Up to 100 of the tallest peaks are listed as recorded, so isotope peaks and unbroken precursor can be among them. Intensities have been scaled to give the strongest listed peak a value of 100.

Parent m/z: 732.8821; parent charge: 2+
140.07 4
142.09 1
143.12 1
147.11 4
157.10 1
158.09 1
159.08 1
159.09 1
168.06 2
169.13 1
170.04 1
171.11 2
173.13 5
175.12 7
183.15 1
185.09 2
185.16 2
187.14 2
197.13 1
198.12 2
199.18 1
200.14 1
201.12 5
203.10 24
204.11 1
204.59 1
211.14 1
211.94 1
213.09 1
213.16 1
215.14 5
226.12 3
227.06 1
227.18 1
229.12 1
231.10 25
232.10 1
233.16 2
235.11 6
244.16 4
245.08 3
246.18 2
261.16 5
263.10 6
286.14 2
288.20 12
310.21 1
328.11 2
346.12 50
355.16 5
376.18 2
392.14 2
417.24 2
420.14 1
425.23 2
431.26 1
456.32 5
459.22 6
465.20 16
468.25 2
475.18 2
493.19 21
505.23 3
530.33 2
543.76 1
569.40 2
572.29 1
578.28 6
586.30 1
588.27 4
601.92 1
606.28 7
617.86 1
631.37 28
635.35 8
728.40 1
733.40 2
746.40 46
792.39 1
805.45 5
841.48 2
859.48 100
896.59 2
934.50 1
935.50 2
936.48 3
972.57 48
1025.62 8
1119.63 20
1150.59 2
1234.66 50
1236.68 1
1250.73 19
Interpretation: TEDFIIDTLELR
Match confidence: confident, 99%
Modifications: none; Chemical formula: C65H105N15O23; Error: -0.8 ppm; Explained intensity: 80%; Backbone bonds with an ion: 10 of 11; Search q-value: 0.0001; Source protein: Exosome complex component 10 (EXOSC10, Q01780); Residues: 335-346; Stretches of unproven order: T1-E2
Assignments: [(158.09, "y1-NH3"), (175.12, "y1"), (187.14, "int(TL-CO)"), (197.13, "int(TL-H2O)"), (199.18, "int(II-CO)"), (201.12, "int(ID-CO)"), (203.10, "a2"), (204.11, "a2+i"), (213.09, "b2-H2O"), (215.14, "int(TL)"), (227.06, "int(ED-H2O)"), (227.18, "int(II)"), (229.12, "int(ID)"), (231.10, "b2"), (232.10, "b2+i"), (233.16, "int(FI-CO)"), (235.11, "int(DF-CO)"), (245.08, "int(ED)"), (261.16, "int(FI)"), (263.10, "int(DF)"), (288.20, "y2"), (328.11, "b3-H2O"), (346.12, "b3"), (376.18, "int(DFI)"), (392.14, "int(EDF)"), (417.24, "y3"), (465.20, "a4"), (475.18, "b4-H2O"), (493.19, "b4"), (505.23, "int(EDFI)"), (530.33, "y4"), (578.28, "a5"), (588.27, "b5-H2O"), (606.28, "b5"), (631.37, "y5"), (728.40, "y6-H2O"), (746.40, "y6"), (841.48, "y7-H2O"), (859.48, "y7"), (972.57, "y8"), (1119.63, "y9"), (1234.66, "y10")]

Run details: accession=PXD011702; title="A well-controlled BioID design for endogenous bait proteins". The origin of the sample is Homo sapiens. The sample: strain: HCT116; material: cells; treatment: doxorubicin and biotin; dose: doxorubicin 1 µM; biotin 50 µM; time: 24 h; medium: McCoy's 5A with dialyzed FBS; extract: streptavidin enrichment of biotinylated proteins. The peptides result from digestion with trypsin. Spectra from Q Exactive. Peaks come from MaxQuant's processed lists, in which most multiply charged fragments are given as 1+.